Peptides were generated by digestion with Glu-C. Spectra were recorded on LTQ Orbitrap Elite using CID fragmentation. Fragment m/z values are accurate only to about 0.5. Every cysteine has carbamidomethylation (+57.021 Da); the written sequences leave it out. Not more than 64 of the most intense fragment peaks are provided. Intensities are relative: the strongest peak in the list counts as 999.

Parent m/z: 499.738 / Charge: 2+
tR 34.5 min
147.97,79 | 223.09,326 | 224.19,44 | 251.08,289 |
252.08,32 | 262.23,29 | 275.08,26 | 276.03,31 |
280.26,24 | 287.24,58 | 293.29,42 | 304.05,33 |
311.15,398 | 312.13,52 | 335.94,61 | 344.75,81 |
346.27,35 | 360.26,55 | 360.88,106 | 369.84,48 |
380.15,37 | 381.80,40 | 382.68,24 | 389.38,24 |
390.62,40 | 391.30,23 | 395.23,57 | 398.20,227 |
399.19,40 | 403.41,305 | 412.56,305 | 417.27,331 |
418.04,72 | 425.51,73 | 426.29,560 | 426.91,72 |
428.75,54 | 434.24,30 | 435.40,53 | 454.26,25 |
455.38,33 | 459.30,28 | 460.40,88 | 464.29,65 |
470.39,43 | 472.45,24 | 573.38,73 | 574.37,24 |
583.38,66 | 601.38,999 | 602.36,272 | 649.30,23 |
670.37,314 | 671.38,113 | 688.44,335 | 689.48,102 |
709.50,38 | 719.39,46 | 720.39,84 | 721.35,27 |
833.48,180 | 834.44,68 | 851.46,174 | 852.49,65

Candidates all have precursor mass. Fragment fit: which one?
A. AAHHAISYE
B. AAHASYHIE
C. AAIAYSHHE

Candidate A: AAHHAISYE.

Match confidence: 99%
Matched peaks: 262.23 [b3-H2O]; 280.26 [b3]; 311.15 [y2]; 344.75 [b7++]; 380.15 [y3-H2O]; 398.20 [y3]; 417.27 [b4]; 426.29 [b8++]; 428.75 [y7++]; 464.29 [y8++]; 573.38 [a6]; 583.38 [b6-H2O]; 601.38 [b6]; 602.36 [b6 M+1]; 670.37 [b7-H2O]; 671.38 [b7-H2O M+1]; 688.44 [b7]; 689.48 [b7 M+1]; 719.39 [y6]; 833.48 [b8-H2O]; 834.44 [b8-H2O M+1]; 851.46 [b8]; 852.49 [b8 M+1]